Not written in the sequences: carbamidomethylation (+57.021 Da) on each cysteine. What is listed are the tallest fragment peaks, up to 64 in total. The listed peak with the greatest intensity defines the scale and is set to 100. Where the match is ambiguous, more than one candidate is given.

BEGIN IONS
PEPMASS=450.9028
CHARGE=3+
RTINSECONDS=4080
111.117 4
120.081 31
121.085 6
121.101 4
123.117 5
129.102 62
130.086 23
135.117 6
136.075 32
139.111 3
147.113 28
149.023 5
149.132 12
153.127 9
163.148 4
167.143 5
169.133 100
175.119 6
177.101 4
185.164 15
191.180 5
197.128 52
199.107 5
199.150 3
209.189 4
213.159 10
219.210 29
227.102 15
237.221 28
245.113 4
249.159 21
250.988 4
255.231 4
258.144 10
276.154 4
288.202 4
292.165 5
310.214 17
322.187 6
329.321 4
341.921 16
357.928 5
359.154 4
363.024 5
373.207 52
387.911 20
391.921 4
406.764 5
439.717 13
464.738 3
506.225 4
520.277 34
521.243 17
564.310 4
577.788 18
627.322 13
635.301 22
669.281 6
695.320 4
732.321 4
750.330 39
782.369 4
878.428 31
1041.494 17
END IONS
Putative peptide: PVLYKDDFPEK
P(correct): 99%
Competing matches: -
Mods: none
Molecular formula: C64H95N13O19
Intensity explained: 73%
Bond coverage: 10 of 10
Protein: Exostosin-2 (EXT2, Q93063)
Species: Homo sapiens
Precursor neutral mass: 1349.687 Da
Order not fixed by the main ion series: none
What each peak is: 147.113: y1; 276.154: y2; 373.207: y3; 520.277: y4; 635.301: y5; 750.330: y6; 878.428: y7; 439.717: y7^2+; 1041.494: y8; 521.243: y8^2+; 577.788: y9^2+; 627.322: y10^2+; 197.128: b2; 310.214: b3; 129.102: y1-H2O; 130.086: y1-NH3; 258.144: y2-H2O; 732.321: y6-H2O; 169.133: a2; 185.164: internal VL-CO; 199.107: internal PE-CO; 213.159: internal VL; 227.102: internal PE; 292.165: internal YK; 359.154: internal KDD; 506.225: internal KDDF; 120.081: Imm-F; 136.075: Imm-Y; 121.085: Imm-F M+1

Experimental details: The sample was taken from Homo sapiens. Peptides were fragmented with HCD.